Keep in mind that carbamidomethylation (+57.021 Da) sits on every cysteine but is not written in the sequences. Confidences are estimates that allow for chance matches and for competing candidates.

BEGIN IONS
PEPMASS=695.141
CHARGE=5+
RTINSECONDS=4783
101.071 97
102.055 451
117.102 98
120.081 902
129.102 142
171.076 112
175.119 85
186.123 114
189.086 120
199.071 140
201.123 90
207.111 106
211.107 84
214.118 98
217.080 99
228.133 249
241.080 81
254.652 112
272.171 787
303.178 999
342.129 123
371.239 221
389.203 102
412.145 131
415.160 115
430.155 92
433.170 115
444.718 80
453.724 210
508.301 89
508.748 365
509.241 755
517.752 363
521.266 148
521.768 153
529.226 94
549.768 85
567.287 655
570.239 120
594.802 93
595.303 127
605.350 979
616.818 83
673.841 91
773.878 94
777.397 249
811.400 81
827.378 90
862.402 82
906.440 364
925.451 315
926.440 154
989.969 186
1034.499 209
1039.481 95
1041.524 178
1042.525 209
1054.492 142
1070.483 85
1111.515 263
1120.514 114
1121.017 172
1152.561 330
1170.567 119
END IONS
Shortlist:
1) ESFSLENHIIKPEDLDEENVVQEGDPHVPR (prob. 0.90)
Formula: C150H231N41O54; Calculated monoisotopic mass: 3470.6590 Da; Intensity explained: 82%; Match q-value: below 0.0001; From protein: S1 motif domain-containing protein (AXG93_2997s1190, A0A176VSC3); Residues: 233-262; Order not shown by the fragments: E1-S2, F3-I10, K11-E18, G24-D25
Marked peaks: 175.119 = y1 | 272.171 = y2 | 371.239 = y3 | 186.123 = y3^2 | 508.301 = y4 | 254.652 = y4^2 | 605.350 = y5 | 303.178 = y5^2 | 777.397 = y7 | 389.203 = y7^2 | 906.440 = y8 | 453.724 = y8^2 | 1034.499 = y9 | 517.752 = y9^2 | 567.287 = y10^2 | 616.818 = y11^2 | 673.841 = y12^2 | 217.080 = b2 | 1170.567 = b10 | 1120.514 = b19^2 | 444.718 = y8-H2O^2 | 508.748 = y9-H2O^2 | 509.241 = y9-NH3^2 | 199.071 = b2-H2O | 433.170 = b4-H2O | 1039.481 = b9-H2O | 1152.561 = b10-H2O | 811.400 = b14-H2O^2 | 925.451 = b16-H2O^2 | 989.969 = b17-H2O^2 | 1054.492 = b18-H2O^2 | 1111.515 = b19-H2O^2 | 102.055 = a1 | 189.086 = a2 | 201.123 = SL internal | 214.118 = NV internal | 228.133 = VQ internal | 342.129 = PED internal | 430.155 = QEGD internal | 570.239 = PEDLD internal | 101.071 = imm Q | 120.081 = imm F | 1121.017 = b19^2 13C

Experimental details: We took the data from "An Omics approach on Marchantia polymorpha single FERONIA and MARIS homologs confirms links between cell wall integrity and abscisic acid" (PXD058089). Derived from Marchantia polymorpha. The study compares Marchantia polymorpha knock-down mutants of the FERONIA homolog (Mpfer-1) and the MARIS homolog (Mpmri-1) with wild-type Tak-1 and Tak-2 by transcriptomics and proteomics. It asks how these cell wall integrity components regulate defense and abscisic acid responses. Sample conditions: run type: fraction series; material: thallus with rhizoids; pooled conditions: Tak-1, Tak-2, Mpfer-1, Mpmri-1; extract: strong cation exchange fractionation; fraction: SCX fraction 8. Protease: trypsin. These are HCD spectra acquired on Q Exactive Plus.